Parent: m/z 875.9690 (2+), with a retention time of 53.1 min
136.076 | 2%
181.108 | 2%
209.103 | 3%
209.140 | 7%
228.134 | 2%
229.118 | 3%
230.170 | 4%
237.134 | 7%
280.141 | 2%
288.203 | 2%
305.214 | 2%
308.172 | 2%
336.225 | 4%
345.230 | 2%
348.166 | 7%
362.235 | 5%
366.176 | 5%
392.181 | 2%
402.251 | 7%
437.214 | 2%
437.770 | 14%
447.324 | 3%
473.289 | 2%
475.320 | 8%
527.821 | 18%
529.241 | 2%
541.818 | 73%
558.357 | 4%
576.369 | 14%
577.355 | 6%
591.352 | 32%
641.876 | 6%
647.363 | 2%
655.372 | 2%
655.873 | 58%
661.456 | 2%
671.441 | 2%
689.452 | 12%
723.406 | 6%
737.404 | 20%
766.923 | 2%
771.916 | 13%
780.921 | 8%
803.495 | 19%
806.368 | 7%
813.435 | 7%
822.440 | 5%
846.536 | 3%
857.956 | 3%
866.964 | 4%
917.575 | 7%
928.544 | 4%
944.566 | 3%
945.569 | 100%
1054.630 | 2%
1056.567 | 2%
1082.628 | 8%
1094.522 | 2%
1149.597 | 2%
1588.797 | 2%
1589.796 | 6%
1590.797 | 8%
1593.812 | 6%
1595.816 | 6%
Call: [+304.2071]-GITINAAHVEYSTA
Confidence: 99%
PTMs: a TMTpro tag on the N-terminus | Molecular formula: C71[13C]7H124N18[15N]2O25 | Monoisotopic mass: 1749.9222 Da | Share of listed intensity explained: 79% | Bond coverage: 11 of 13 | Protein match: Elongation factor Tu, mitochondrial (Tufm, Q8BFR5) | Residues: 105-118 | Organism: Mus musculus | Precursor neutral mass: 1749.923 Da | Order not shown by the fragments: T13-A14
Peak labels: y7 806.37, b1 362.24, b2 475.32, b3 576.37, b4 689.45, b5 803.50, b7 945.57, b8 1082.63, b8(2+) 541.82, b9(2+) 591.35, b10(2+) 655.87, b11(2+) 737.40, b12(2+) 780.92, b3-H2O 558.36, b4-H2O 671.44, b7-NH3 928.54, b10-NH3(2+) 647.36, b12-H2O(2+) 771.92, b13-H2O(2+) 822.44, a2 447.32, a4 661.46, a7 917.58, a8 1054.63, precursor-H2O(2+) 866.96, internal-AH-CO 181.11, internal-AH 209.10, internal-HV-CO 209.14, internal-IN 228.13, internal-VE 229.12, internal-HV 237.13, internal-AAH 280.14, internal-AHV 308.17, internal-HVE-H2O 348.17, internal-HVE 366.18, internal-VEY 392.18, internal-AHVE 437.21, internal-HVEY 529.24, imm Y 136.08, intact tag 305.21

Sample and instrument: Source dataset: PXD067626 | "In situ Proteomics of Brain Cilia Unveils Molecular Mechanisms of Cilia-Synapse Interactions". organism=Mus musculus. Experimental condition: extract: streptavidin-enriched biotinylated proteins; fraction: fraction 5. Peptides were produced with trypsin as the protease. Precursors were fragmented using HCD.